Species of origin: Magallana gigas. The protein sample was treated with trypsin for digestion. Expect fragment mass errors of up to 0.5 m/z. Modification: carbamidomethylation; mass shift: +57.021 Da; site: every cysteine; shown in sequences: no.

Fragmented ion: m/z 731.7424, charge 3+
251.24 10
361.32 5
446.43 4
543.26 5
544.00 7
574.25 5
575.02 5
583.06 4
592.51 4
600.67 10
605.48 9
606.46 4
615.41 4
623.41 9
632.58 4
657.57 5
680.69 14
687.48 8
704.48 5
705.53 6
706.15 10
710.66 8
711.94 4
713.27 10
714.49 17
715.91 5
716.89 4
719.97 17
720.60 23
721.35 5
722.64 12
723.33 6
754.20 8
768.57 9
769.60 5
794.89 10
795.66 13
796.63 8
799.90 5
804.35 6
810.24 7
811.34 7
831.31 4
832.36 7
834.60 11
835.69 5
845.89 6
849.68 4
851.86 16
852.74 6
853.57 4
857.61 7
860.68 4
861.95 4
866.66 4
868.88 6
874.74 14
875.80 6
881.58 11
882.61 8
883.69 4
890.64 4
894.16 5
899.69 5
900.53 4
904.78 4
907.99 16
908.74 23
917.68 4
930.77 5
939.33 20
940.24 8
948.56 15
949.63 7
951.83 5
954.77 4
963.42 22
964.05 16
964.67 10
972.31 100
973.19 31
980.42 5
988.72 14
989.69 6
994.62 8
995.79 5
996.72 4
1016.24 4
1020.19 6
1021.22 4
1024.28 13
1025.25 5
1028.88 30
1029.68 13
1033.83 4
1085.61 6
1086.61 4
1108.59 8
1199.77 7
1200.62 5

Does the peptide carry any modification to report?
No.

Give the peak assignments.
  446.43 y4
  574.25 y5
  687.48 y6
  834.60 y7
  948.56 y8
  1085.61 y9
  1199.77 y10
  600.67 y10 2+
  713.27 y12 2+
  794.89 y13 2+
  851.86 y14 2+
  907.99 y15 2+
  972.31 y16 2+
  1028.88 y17 2+
  251.24 b2
  605.48 b5
  768.57 b6
  881.58 b7
  994.62 b8
  1108.59 b9
  623.41 b10 2+
  680.69 b11 2+
  874.74 b14 2+
  939.33 b15 2+
  988.72 b16 2+
  1024.28 b17 2+
  606.46 b5 M+1
  769.60 b6 M+1
  835.69 y7 M+1
  949.63 y8 M+1
  995.79 b8 M+1
  1086.61 y9 M+1
  1200.62 y10 M+1

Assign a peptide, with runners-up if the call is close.
HLQIIYLINHNFLQEVAK (very strong, 99%)

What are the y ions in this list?
y4, y5, y6, y7, y8, y9, y10, y12, y13, y14, y15, y16 and y17.